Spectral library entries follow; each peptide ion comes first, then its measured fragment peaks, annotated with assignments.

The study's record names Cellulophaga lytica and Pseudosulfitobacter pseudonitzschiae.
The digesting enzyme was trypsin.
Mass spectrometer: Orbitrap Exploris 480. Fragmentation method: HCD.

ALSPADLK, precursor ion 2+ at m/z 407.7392
101.071 32
110.071 27
120.081 116
129.102 192 y1-H2O+
130.086 37 y1-NH3+
136.076 122
147.113 126 y1+
157.098 58 int SP-CO
157.134 930 a2+
158.093 34
169.098 28 int PA
173.130 25 int LS-CO
175.119 150
185.093 42 int SP
185.129 433 b2+
185.165 27
187.144 288
199.181 24
201.123 60 int LS
215.139 30
233.165 28
235.145 39
238.119 26 int SPA-H2O
256.131 22 int SPA
260.197 274 y2+
271.153 24
272.160 261 b3+
284.124 196 int PAD
306.672 51 y6-H2O++
315.676 62 y6++
353.145 49
360.236 36
369.214 54 b4+
371.157 221 int SPAD
375.225 105 y3+
377.753 29
389.182 27
397.209 70 int PADL
398.768 184
446.261 106 y4+
456.246 78
466.230 44
484.240 116
515.337 25
525.347 32
526.356 82
541.301 31
543.314 498 y5+
586.409 30
602.362 403
603.358 34
604.303 24
611.442 56
612.337 80 y6-H2O+
630.346 999 y6+
639.436 60
640.331 37
657.449 75
659.339 25
716.361 96
732.365 32
733.350 30
743.421 42
754.503 60
Est. probability: 99%

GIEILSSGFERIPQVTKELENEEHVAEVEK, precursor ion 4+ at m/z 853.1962
106.946 52
120.081 71 F immonium
129.102 138 y1-H2O+
136.076 73
143.118 620 a2+
147.113 97 y1+
171.113 434 b2+
215.139 129 int IE-CO
243.135 93 int IE
258.144 50 y2-H2O+
276.156 70 y2+
300.156 688 b3+
375.223 69 y3+
385.244 81 a4+
413.240 352 b4+
498.331 77 a5+
504.264 55 y4+
526.328 78 b5+
575.304 119 y5+
674.369 63 y6+
703.358 88 y18+++
750.385 56
754.426 60
777.388 59
778.397 104
786.920 62
806.169 48
806.410 163
806.663 79
810.666 50 y28++++
810.912 56 y28++++ isotope
811.429 111 y7+
836.425 92
844.445 53
848.938 72 precursor-NH3++++
867.452 59
890.472 60
892.450 66 y15++
904.133 201 y23+++
908.471 49
927.470 51
933.136 274 y24+++
940.466 60 y8+
951.472 50
956.143 64
962.148 999 y25+++
968.959 80
969.436 66
994.192 89
994.836 52
999.843 704 y26+++
1025.985 81
1031.862 62
1032.516 46
1037.536 269 y27+++
1054.537 117 y18++
1069.524 48 y9+
1074.547 64
1080.550 295 y28+++
1082.532 48
1169.629 51
1183.557 77 y10+
1240.709 53
1312.598 85 y11+
Est. probability: 99%

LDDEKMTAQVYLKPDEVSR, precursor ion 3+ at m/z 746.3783
129.102 391
136.076 285 Y immonium
175.119 83 y1+
207.113 198
219.113 84
229.116 58 b2+
232.141 61
235.108 166
275.171 82
318.181 83
344.145 82 b3+
351.676 49 y6++
388.229 55
407.156 55
415.723 86 y7++
459.269 149
461.232 80
473.189 80 b4+
490.266 107 y4+
501.194 56
516.738 92 b9++
522.180 60
555.204 62
566.270 54 b10++
588.313 102
619.199 96
626.324 52
631.993 55 y16+++
636.224 49
636.865 62
645.332 840
670.338 121 y17+++
690.273 57
702.343 878 y6+
702.876 51 y12++
707.302 48
708.682 151 y18+++
718.268 69
735.297 78
736.905 53
737.399 60
740.377 112 precursor-H2O+++
753.404 169 y13++
758.416 999
818.924 330 y14++
830.439 220 y7+
831.428 46
857.487 184
882.973 151 y15++
943.524 169 y8+
971.528 164
1005.008 65 y17++
1032.463 127 b9+
1060.562 73
1086.555 154
1106.585 170 y9+
1131.538 148 b10+
1173.646 54
1201.572 63
1205.659 46 y10+
1258.601 360
1260.631 56
1294.601 63 b11+
1407.688 63 b12+
Est. probability: 99%

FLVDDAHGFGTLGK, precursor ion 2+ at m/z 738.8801
110.072 56 H immonium
120.081 433 F immonium
129.102 154 y1-H2O+
130.086 58 y1-NH3+
147.113 132 y1+
185.165 44
186.123 63 y2-H2O+
204.134 383 y2+
233.165 999 a2+
261.160 819 b2+
317.218 142 y3+
330.130 51 int VDD
360.227 57 b3+
408.722 61 y8++
418.266 38 y4+
444.239 60 y9++
449.165 30
475.290 137 y5+
501.753 112 y10++
510.229 45
538.226 52
559.268 252 y11++
562.254 36
590.284 39 b5+
599.794 88 y12-H2O++
608.802 682 y12++
613.307 31
622.356 107 y6+
656.341 40 y13-H2O++
661.358 36
665.344 320 y13++
679.379 559 y7+
729.874 133 precursor-H2O++
742.318 48
770.388 82
771.378 31
798.389 131
799.352 64
816.438 368 y8+
855.396 86 b8+
882.376 42
887.474 256 y9+
900.390 50
914.415 30
971.437 37
995.453 56
1002.494 311 y10+
1013.478 79
1059.493 45 b10+
1070.487 38
1088.510 37
1099.520 82 y11-H2O+
1117.528 732 y11+
1142.517 93 b11-H2O+
1160.530 96 b11+
1198.588 99 y12-H2O+
1216.597 735 y12+
1245.630 33 a12+
1255.605 62 b12-H2O+
1256.640 33
1273.630 71 b12+
1329.688 37 y13+
1330.665 72
1331.647 40
Est. probability: 99%

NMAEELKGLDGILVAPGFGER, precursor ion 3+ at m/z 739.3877
129.102 42
143.118 30 int GL-CO
170.092 113
171.114 22 int GL
175.119 44 y1+
185.165 55 int LV-CO
213.160 58 int LV
218.096 129 a2+
246.091 150 b2+
284.198 22 int GIL
317.128 83 b3+
330.130 28 int AEE
331.667 253 y6++
361.184 20 y3+
367.186 63 y7++
446.172 31 b4+
471.256 23
508.254 28 y4+
565.274 97 y5+
566.261 21
575.211 42 b5+
579.776 81 b11++
584.341 85
613.813 17
622.322 99
636.319 76 b12++
645.300 45 y6-NH3+
662.326 999 y6+
688.297 55 b6+
692.865 23 b13++
697.428 74
713.394 16
715.354 18 y7-H2O+
716.340 23 y7-NH3+
733.364 596 y7+
764.936 21 y15++
826.475 20
832.433 485 y8+
842.429 18
856.430 21
873.420 21 b8+
913.463 32
927.526 18
945.517 243 y9+
950.508 19 y18++
955.520 19
986.037 48 y19++
986.518 83
987.500 21
998.553 27
1026.543 32
1101.527 33 b10+
1115.621 31 y11+
1139.628 25
1140.569 23
1141.530 20 b11-NH3+
1158.547 236 b11+
1230.647 23 y12+
1243.614 17
1253.627 26 b12-H2O+
1254.605 25 b12-NH3+
1271.633 209 b12+
1384.717 63 b13+
1400.749 33 y14+
Est. probability: 99%

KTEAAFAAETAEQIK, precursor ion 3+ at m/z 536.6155
101.071 559 Q immonium
102.055 327 E immonium
120.081 489 F immonium
129.102 674 y1-H2O+
130.086 145 y1-NH3+
147.113 365 y1+
157.134 629
159.113 197
173.092 140
185.129 396
185.164 188
200.140 134
201.087 148
228.137 84
242.152 187
258.110 88
260.196 137 y2+
276.159 95
299.062 132
313.188 439
329.148 93 int AEQ
360.191 116 b7++
371.234 94 y3-NH3+
388.259 103 y3+
412.257 160
430.256 84
434.750 210
435.249 793
436.239 108
479.800 351
489.272 105
501.268 475 b5+
517.299 292 y4+
546.289 566
587.302 101
588.337 485 y5+
630.326 91 b6-H2O+
648.336 719 b6+
659.373 533
660.376 860
689.383 783 y6+
701.338 166
702.369 83
710.376 167
710.877 411
719.374 726 b7+
758.443 354
759.445 999
790.411 370 b8+
791.426 113
800.421 248 y7-H2O+
818.428 414 y7+
830.531 399
858.520 96
859.509 256
869.484 138
870.480 384
871.463 173
886.514 105
887.502 519
888.517 109
889.466 264 y8+
919.453 151 b9+
958.599 79
Est. probability: 99%